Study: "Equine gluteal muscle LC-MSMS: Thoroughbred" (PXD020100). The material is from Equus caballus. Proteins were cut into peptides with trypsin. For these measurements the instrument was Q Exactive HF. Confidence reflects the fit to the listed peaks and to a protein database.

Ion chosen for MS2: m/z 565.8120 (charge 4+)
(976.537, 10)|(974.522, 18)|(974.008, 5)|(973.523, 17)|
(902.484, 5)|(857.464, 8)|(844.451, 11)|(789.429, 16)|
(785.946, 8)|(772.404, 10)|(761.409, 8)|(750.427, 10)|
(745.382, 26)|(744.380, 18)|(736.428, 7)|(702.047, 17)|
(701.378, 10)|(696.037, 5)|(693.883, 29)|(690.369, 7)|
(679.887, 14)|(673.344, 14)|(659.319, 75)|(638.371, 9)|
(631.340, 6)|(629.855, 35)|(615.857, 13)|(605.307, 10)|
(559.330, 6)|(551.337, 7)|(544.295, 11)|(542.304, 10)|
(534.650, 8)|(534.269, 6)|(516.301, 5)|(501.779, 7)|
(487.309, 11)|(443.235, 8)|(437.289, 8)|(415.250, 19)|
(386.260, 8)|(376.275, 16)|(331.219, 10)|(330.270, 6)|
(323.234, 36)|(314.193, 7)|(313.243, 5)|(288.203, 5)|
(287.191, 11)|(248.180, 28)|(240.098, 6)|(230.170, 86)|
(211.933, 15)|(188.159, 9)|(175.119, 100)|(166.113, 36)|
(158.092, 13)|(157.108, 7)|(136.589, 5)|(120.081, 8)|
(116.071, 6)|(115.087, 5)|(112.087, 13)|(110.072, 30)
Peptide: [TMT6plex]-GQEDLK[TMT6plex]EQLAMVERR (confident, 99%)
Modified residues: a TMT 6/10/11-plex tag on the N-terminus and a TMT 6/10/11-plex tag on K6
Molecular formula: C90[13C]8H168N26[15N]2O30S
Theoretical neutral mass: 2259.2411 Da
Error: -9.8 ppm
Cleavages seen: 12 of 14
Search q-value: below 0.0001
Measured neutral mass: 2259.219 Da
Fragment annotation: 112.087 is immonium R-NH3 | 157.108 is y1-H2O | 158.092 is y1-NH3 | 166.113 is y2++ | 175.119 is y1 | 230.170 is cleaved tag | 287.191 is b1 | 314.193 is y2-NH3 | 331.219 is y2 | 415.250 is b2 | 443.235 is y3-NH3 | 487.309 is K[TMT6plex]E internal | 501.779 is y8++ | 516.301 is a3 | 534.650 is y11+++ | 542.304 is y4-NH3 | 544.295 is b3 | 559.330 is y4 | 629.855 is b7++ | 659.319 is b4 | 673.344 is y5-NH3 | 690.369 is y5 | 693.883 is b8++ | 744.380 is y6-NH3 | 750.427 is b9++ | 761.409 is y6 | 772.404 is b5 | 785.946 is b10++ | 857.464 is y7-NH3